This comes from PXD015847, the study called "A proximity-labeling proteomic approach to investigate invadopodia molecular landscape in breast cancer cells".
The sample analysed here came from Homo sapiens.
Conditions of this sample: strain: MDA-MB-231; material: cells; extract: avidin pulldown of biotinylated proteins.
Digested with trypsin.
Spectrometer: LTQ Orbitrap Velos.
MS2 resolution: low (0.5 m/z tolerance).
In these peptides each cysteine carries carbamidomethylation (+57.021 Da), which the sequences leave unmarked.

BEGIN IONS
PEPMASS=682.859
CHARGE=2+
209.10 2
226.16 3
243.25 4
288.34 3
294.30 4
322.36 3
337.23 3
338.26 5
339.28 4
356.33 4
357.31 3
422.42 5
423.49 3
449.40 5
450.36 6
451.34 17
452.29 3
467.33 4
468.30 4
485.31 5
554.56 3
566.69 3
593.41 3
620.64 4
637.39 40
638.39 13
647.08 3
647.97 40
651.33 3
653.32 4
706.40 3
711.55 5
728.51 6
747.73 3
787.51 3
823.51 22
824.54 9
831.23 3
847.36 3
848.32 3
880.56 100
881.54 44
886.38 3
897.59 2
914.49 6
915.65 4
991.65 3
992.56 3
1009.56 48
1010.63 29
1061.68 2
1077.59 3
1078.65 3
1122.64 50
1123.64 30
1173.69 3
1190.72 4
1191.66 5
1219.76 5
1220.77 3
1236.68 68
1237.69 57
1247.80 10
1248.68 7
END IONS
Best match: KNLEGWWYIR [0.99]
PTMs: none; Elemental formula: C66H93N17O15; Theoretical neutral mass: 1363.7037 Da; Matched intensity: 78%; From protein: SH3 and PX domain-containing protein 2A (SH3PXD2A, Q5TCZ1); Organism: Homo sapiens; Stretches of unproven order: none
What each peak is: 288.34: y2+, 451.34: y3+, 637.39: y4+, 823.51: y5+, 880.56: y6+, 1009.56: y7+, 1122.64: y8+, 1236.68: y9+, 243.25: b2+, 356.33: b3+, 485.31: b4+, 728.51: b6+, 914.49: b7+, 1077.59: b8+, 1190.72: b9+, 992.56: y7-NH3+, 226.16: b2-NH3+, 338.26: b3-H2O+, 467.33: b4-H2O+, 1173.69: b9-NH3+, 452.29: y3+ 13C, 638.39: y4+ 13C, 824.54: y5+ 13C, 881.54: y6+ 13C, 915.65: b7+ 13C, 1010.63: y7+ 13C, 1123.64: y8+ 13C, 1237.69: y9+ 13C